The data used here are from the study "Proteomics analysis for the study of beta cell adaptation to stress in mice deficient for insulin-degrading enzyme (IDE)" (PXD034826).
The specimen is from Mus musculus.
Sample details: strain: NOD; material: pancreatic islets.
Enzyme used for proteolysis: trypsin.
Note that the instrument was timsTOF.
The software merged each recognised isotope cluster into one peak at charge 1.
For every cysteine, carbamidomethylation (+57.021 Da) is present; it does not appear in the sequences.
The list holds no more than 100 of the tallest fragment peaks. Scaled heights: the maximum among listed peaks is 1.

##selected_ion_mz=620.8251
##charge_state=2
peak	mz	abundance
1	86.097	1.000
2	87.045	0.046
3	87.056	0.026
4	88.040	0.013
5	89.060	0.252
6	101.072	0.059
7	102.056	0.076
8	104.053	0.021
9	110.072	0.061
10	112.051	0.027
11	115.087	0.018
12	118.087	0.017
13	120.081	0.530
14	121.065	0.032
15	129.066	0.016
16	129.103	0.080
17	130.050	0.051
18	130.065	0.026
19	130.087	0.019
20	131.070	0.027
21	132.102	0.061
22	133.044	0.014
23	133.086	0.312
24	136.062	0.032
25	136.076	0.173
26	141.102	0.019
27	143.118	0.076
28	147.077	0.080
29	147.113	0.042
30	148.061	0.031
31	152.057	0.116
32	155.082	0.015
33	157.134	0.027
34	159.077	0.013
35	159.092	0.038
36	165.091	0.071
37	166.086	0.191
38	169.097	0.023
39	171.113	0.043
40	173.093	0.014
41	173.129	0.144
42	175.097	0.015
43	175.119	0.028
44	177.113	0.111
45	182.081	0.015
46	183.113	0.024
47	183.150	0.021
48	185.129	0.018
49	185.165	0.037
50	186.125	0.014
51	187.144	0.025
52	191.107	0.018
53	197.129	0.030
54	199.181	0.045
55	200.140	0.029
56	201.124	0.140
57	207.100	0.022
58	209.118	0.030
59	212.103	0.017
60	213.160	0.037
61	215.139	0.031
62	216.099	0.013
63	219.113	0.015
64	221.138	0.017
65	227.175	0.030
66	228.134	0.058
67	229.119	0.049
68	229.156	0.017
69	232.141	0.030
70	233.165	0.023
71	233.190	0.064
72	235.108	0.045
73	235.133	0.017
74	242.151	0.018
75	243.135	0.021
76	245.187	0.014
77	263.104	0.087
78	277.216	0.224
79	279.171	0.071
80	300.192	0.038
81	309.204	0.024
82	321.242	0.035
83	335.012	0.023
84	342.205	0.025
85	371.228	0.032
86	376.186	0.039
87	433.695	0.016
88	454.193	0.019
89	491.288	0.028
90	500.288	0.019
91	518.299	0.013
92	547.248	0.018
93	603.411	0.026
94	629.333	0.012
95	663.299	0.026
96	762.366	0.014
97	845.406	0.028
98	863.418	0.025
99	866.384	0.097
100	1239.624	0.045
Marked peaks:
y1 +F 166.09
y2 +L 279.17
b2 +TV 201.12
b3 +V 300.19
b4 +A 371.23
b5 +F 518.30
b8 +ETD 863.42
b2-H2O 183.11
b5-H2O 500.29
b6-H2O 629.33
b8-H2O 845.41
a2 173.13
Imm-L/I 86.10
Imm-D 88.04
Imm-E 102.06
Imm-F 120.08
Putative peptide: TVVAFETDVLF (fairly high)
Mods: none; Molecular formula: C59H89N11O18; Calculated mass: 1239.6387 Da; Precursor mass error: -2.5 ppm; Intensity explained: 39%; Backbone bonds with an ion: 7 of 10; Species: Mus musculus; Peptide ends: one end was not made by the enzyme; Stretches of unproven order: T1-V2, E6-D8